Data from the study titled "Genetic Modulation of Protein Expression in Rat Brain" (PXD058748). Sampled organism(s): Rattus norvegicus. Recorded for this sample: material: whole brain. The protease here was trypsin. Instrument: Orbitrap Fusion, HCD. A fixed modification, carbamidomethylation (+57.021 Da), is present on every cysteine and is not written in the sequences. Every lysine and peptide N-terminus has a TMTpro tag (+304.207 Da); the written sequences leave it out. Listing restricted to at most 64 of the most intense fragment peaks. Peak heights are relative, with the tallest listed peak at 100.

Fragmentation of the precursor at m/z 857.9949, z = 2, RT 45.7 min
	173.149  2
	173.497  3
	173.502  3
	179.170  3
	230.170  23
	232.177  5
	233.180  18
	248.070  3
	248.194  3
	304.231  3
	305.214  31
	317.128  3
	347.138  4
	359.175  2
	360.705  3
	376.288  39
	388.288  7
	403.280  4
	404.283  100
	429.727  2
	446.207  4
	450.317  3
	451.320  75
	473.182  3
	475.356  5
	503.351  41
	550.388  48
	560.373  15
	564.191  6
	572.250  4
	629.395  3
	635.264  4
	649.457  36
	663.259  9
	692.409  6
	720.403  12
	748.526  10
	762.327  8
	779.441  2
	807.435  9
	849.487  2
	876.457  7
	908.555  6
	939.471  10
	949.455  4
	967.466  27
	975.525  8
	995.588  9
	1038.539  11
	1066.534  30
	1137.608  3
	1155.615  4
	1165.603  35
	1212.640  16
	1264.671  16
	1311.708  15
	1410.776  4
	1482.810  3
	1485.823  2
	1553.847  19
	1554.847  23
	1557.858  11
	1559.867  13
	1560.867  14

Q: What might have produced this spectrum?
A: VVGCSCVVVK (firm)

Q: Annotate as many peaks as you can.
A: y1 +K at 451.32, y2 +V at 550.39, y3 +V at 649.46, y4 +V at 748.53, y5 +C at 908.56, y6 +S at 995.59, y7 +C at 1155.62, y8 +G at 1212.64, y9 +V at 1311.71, b1 +V at 404.28, b2 +V at 503.35, b3 +G at 560.37, b4 +C at 720.40, b5 +S at 807.44, b6 +C at 967.47, b7 +V at 1066.53, b8 +V at 1165.60, b9 +V at 1264.67, y7-H2O at 1137.61, b6-H2O at 949.46, a1 at 376.29, a2 at 475.36, a4 at 692.41, a5 at 779.44, a6 at 939.47, a7 at 1038.54, p-NH3²⁺ at 849.49, CS internal at 248.07, VGC internal at 317.13, SCV internal at 347.14, CVV internal at 359.18, SCVV internal at 446.21, intact tag at 305.21

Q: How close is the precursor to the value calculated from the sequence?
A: Calculated m/z 857.9956 implies an error of -0.8 ppm.

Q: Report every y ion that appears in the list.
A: y1, y2, y3, y4, y5, y6, y7, y8 and y9.

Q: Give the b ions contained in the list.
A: b1, b2, b3, b4, b5, b6, b7, b8 and b9.